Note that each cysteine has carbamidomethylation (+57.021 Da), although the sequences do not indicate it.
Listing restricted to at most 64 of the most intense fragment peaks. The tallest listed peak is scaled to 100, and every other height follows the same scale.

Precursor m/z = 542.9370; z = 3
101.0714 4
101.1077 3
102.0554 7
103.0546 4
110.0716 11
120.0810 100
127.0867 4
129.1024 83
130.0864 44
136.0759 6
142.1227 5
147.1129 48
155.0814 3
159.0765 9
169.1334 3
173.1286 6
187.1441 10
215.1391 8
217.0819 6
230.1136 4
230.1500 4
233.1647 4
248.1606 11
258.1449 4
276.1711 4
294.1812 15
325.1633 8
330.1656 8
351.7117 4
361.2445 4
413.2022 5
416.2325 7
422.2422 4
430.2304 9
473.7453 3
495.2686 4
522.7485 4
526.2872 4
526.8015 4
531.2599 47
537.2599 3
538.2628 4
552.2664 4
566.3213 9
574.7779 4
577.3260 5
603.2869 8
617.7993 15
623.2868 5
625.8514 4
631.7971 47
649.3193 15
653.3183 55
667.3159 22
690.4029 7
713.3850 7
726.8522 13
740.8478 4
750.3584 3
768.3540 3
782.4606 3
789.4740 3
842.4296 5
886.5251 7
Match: RRNVGFESDSGGAFK
Confidence: near certain
PTMs: none | Calculated mass: 1625.7910 Da | Intensity explained: 65% | Backbone bonds with an ion: 8 of 14 | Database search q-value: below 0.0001 | Neutral mass: 1625.789 Da | Order not shown by the fragments: R1-E7
Annotation:
101.0714 4 ?
101.1077 3 imm(K)
102.0554 7 imm(E)
103.0546 4 ?
110.0716 11 ?
120.0810 100 imm(F)
127.0867 4 ?
129.1024 83 y_1-18
130.0864 44 y_1-17
136.0759 6 ?
142.1227 5 ?
147.1129 48 y_1
155.0814 3 ?
159.0765 9 ?
169.1334 3 ?
173.1286 6 ?
187.1441 10 ?
215.1391 8 ?
217.0819 6 int(ES)
230.1136 4 ?
230.1500 4 ?
233.1647 4 ?
248.1606 11 ?
258.1449 4 ?
276.1711 4 y_2-18
294.1812 15 y_2
325.1633 8 ?
330.1656 8 ?
351.7117 4 ?
361.2445 4 ?
413.2022 5 ?
416.2325 7 ?
422.2422 4 y_4
430.2304 9 b_7(2+)
473.7453 3 b_8(2+)
495.2686 4 ?
522.7485 4 b_9-17(2+)
526.2872 4 ?
526.8015 4 ?
531.2599 47 b_9(2+)
537.2599 3 p-17(3+)
538.2628 4 ?
552.2664 4 ?
566.3213 9 b_5-17
574.7779 4 b_10(2+)
577.3260 5 ?
603.2869 8 b_11(2+)
617.7993 15 ?
623.2868 5 b_12-17(2+)
625.8514 4 ?
631.7971 47 b_12(2+)
649.3193 15 ?
653.3183 55 ?
667.3159 22 b_13(2+)
690.4029 7 ?
713.3850 7 b_6-17
726.8522 13 y_14-18(2+)
740.8478 4 b_14(2+)
750.3584 3 ?
768.3540 3 y_8
782.4606 3 ?
789.4740 3 ?
842.4296 5 b_7-17
886.5251 7 ?

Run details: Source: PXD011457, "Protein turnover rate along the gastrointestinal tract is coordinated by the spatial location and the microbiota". Origin (species): Mus musculus. Proteins were cut into peptides with trypsin. Acquired with HCD fragmentation.